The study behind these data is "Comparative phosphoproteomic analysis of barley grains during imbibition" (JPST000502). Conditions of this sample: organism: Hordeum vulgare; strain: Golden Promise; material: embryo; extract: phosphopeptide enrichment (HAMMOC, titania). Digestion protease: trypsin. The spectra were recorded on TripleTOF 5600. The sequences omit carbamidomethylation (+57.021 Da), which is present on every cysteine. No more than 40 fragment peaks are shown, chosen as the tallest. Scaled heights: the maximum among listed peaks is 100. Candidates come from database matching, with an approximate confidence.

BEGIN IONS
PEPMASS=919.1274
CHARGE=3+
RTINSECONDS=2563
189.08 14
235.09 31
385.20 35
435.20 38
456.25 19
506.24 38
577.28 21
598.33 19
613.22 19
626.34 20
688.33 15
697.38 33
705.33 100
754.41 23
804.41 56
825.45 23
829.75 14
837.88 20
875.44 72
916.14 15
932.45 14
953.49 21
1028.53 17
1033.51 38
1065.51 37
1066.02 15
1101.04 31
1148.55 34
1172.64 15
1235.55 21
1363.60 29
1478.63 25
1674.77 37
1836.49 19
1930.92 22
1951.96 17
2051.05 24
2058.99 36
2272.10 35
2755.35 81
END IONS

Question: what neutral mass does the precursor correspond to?
Mass (neutral) 2754.360 Da, computed as (m/z − 1.00728) × 3.

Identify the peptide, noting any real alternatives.
ALEAVAAAGAGAKPVDQSDSAAVQAAEMR, 0.99

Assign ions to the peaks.
y(3) 435.20
y(4) 506.24
y(5) 577.28
y(6) 705.33
y(7) 804.41
y(8) 875.44
y(10) 1033.51
y(11) 1148.55
y(12) 1235.55
y(13) 1363.60
y(14) 1478.63
y(16) 1674.77
y(16)++ 837.88
y(19) 1930.92
y(21) 2058.99
y(22)++ 1065.51
y(23)++ 1101.04
y(24) 2272.10
b(4) 385.20
b(7) 626.34
b(8) 697.38
b(9) 754.41
b(10) 825.45
b(12) 953.49
b(22) 1951.96
b(23) 2051.05
b(21)-NH3++ 932.45
p 2755.35

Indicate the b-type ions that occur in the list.
b4, b7, b8, b9, b10, b12, b22 and b23.

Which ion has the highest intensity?
Peak m/z 705.33 -> y(6): the last 6 residues (QAAEMR), charge 1+.